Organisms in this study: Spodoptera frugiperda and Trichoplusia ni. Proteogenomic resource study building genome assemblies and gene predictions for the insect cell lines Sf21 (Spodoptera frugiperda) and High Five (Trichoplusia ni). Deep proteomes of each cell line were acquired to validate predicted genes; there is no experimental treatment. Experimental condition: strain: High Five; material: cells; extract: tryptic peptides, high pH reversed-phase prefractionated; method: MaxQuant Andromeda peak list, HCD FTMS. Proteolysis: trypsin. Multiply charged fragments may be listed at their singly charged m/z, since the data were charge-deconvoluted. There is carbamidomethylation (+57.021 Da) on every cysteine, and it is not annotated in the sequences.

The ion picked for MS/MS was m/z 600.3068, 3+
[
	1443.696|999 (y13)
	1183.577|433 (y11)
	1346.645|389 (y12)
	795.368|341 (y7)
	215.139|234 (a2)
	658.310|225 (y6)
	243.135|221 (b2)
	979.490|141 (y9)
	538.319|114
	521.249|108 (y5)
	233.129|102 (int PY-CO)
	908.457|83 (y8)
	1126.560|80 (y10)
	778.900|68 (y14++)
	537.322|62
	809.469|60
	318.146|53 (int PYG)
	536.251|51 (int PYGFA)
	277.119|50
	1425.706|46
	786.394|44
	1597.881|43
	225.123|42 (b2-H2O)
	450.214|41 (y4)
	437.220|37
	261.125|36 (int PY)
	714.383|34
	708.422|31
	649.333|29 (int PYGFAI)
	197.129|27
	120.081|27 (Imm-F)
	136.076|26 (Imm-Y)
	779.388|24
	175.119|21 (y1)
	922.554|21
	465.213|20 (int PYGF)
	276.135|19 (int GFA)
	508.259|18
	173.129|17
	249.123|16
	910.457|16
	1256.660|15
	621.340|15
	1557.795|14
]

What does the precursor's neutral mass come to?
The neutral mass is 1797.899 Da, from (m/z − 1.00728) × 3.

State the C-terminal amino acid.
It is arginine (R).

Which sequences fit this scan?
ELLPYGFAIHHAGMSR (very strong, 99%)